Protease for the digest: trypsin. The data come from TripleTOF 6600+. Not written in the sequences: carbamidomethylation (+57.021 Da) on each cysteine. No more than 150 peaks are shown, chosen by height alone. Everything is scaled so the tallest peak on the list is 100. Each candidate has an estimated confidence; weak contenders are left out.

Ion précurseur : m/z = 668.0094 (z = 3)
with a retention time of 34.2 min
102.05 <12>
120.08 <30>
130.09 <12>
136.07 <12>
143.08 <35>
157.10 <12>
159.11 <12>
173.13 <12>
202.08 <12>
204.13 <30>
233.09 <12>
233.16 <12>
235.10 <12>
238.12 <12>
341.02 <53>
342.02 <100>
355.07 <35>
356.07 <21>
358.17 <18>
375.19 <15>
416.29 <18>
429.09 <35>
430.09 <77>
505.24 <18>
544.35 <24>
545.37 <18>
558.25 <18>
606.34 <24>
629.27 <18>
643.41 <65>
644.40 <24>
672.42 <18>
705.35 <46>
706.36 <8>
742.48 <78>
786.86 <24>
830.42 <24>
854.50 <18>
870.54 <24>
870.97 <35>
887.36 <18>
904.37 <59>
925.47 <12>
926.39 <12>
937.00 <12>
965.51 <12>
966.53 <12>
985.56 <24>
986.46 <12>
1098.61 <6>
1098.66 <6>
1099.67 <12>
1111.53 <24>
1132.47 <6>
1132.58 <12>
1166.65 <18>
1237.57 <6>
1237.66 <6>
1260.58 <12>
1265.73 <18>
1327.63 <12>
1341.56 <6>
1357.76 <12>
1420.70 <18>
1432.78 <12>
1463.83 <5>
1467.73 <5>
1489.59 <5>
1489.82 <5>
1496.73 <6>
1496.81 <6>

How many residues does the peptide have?
18 residues.

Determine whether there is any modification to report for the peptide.
The answer is no.

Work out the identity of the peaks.
y1-NH3 at 130.09, y2 at 204.13, y4 at 416.29, y5 at 544.35, b6-NH3 at 629.27, y6 at 643.41, y7 at 742.48, y8 at 870.54, b8-NH3 at 887.36, b8 at 904.37, y17^2 at 937.00, y9 at 985.56, y10 at 1098.66, b10 at 1132.47

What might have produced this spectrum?
EMISNAEELDQVVQLVGK
ID confidence: confident, 99%

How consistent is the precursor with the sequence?
Compared with the calculated m/z (668.0102), the error amounts to -1.2 ppm.

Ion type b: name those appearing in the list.
b8 and b10.